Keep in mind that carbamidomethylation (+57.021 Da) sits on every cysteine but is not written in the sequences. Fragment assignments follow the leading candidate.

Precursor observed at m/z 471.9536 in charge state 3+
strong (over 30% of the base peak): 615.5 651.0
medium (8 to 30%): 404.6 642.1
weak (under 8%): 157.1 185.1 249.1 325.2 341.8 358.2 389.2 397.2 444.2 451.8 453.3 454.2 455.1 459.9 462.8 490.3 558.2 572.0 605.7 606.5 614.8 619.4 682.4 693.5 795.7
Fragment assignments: 444.2 is y_4, 682.4 is y_6, 490.3 is y_9^2, 572.0 is y_10^2, 615.5 is y_11^2, 651.0 is y_12^2, 185.1 is b_2, 619.4 is b_6, 606.5 is y_11-18^2, 404.6 is y_11-18^3, 642.1 is y_12-18^2
Best hit: IASYALLTHLIAK, 0.99
Mods: none; Molecular formula: C67H112N16O17; Precursor error: -0.1 ppm; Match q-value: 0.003; Protein match: Thymidylate synthase (thyA, A6QGX8); Protein positions: 233-245; Protein's organism: Staphylococcus aureus; Observed mass: 1412.839 Da; Cleavage: one end was not made by the enzyme; Order not fixed by the main ion series: A5-L6, T8-H9, L10-K13

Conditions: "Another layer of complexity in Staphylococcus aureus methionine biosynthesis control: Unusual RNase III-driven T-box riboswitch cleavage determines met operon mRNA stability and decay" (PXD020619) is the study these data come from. The sample comes from Staphylococcus aureus subsp. aureus str. Newman. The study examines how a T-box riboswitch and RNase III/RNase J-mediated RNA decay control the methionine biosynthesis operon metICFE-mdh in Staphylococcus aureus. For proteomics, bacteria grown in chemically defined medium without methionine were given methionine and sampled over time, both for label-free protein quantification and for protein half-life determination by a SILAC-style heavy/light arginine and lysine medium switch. The digestion used trypsin. Low-resolution MS/MS; allow 0.5 m/z on fragment masses.